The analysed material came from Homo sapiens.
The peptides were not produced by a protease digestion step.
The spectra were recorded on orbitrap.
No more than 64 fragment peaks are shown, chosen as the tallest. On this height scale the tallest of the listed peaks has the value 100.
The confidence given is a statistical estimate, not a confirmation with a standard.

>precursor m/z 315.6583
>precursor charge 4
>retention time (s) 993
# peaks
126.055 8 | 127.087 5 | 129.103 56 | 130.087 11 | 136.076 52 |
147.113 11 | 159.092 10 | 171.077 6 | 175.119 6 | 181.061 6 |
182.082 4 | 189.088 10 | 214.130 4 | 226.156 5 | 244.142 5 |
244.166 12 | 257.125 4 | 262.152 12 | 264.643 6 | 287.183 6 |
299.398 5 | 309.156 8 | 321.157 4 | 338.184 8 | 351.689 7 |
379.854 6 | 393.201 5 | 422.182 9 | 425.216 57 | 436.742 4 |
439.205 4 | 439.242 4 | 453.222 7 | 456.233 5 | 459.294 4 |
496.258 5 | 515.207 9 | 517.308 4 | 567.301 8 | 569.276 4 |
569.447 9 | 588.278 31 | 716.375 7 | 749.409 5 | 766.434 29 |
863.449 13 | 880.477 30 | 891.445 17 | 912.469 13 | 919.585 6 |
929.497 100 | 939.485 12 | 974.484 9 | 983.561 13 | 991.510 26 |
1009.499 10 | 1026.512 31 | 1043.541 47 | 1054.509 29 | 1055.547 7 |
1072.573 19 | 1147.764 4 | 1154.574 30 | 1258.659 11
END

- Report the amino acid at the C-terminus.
  Y = tyrosine.

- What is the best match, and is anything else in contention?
  SENGRKYSRY
Estimated confidence: 99%

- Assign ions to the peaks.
  929.50 is y_7; 425.22 is y_3; 136.08 is imm Y; 1043.54 is y_8; 588.28 is y_4; 1026.51 is y_8-NH3; 1154.57 is y_9-H2O; 912.47 is y_7-NH3; 189.09 is a_2; 338.18 is y_2; 716.38 is y_5; 244.14 is internal-SR; 436.74 is y_6 2+; 214.13 is internal-GR; 321.16 is y_2-NH3; 182.08 is y_1

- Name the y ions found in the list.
  y1, y2, y3, y4, y5, y6, y7 and y8.

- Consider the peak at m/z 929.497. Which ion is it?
  For m/z 929.497, the assignment is y_7: the last 7 residues (GRKYSRY), charge 1+.